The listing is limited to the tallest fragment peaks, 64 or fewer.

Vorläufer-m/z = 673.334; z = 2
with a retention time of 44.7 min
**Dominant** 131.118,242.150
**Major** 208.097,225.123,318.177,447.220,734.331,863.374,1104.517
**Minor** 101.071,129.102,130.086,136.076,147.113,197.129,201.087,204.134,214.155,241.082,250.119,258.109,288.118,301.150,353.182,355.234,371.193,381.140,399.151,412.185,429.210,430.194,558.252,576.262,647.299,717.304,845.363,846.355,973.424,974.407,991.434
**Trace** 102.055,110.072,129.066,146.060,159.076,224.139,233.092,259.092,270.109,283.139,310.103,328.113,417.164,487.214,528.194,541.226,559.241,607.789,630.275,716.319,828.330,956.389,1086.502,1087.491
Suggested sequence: LQLQESAEENGK
Reliability: high, 99%
Mods: none; Molecular formula: C55H92N16O23; Theoretical neutral mass: 1344.6521 Da; Share of listed intensity explained: 75%; Bonds covered: 10 of 11; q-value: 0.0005; Precursor neutral mass: 1344.653 Da; Termini: one end was not made by the enzyme; Order not fixed by the main ion series: L1-Q2
Assigned peaks: 147.113 [y1] | 204.134 [y2] | 318.177 [y3] | 447.220 [y4] | 576.262 [y5] | 647.299 [y6] | 734.331 [y7] | 863.374 [y8] | 991.434 [y9] | 1104.517 [y10] | 242.150 [b2] | 355.234 [b3] | 129.102 [y1-18] | 130.086 [y1-17] | 301.150 [y3-17] | 429.210 [y4-18] | 430.194 [y4-17] | 558.252 [y5-18] | 559.241 [y5-17] | 630.275 [y6-17] | 716.319 [y7-18] | 717.304 [y7-17] | 845.363 [y8-18] | 846.355 [y8-17] | 973.424 [y9-18] | 974.407 [y9-17] | 487.214 [y9-18^2] | 1086.502 [y10-18] | 1087.491 [y10-17] | 607.789 [y11-18^2] | 224.139 [b2-18] | 225.123 [b2-17] | 214.155 [a2] | 159.076 [int. SA] | 201.087 [int. AE] | 241.082 [int. EE-18] | 258.109 [int. QE] | 259.092 [int. EE] | 270.109 [int. ESA-18] | 288.118 [int. ESA] | 353.182 [int. LQE-18] | 371.193 [int. LQE] | 417.164 [int. ESAE] | 101.071 [imm Q] | 102.055 [imm E]

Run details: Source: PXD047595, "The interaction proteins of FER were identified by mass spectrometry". The material is from Arabidopsis thaliana. Experimental condition: genotype: FER-GFP transgenic; treatment: FER-GFP pull-down. The protease used was trypsin. The mass spectrometer used was Q Exactive Plus, with HCD as the fragmentation method.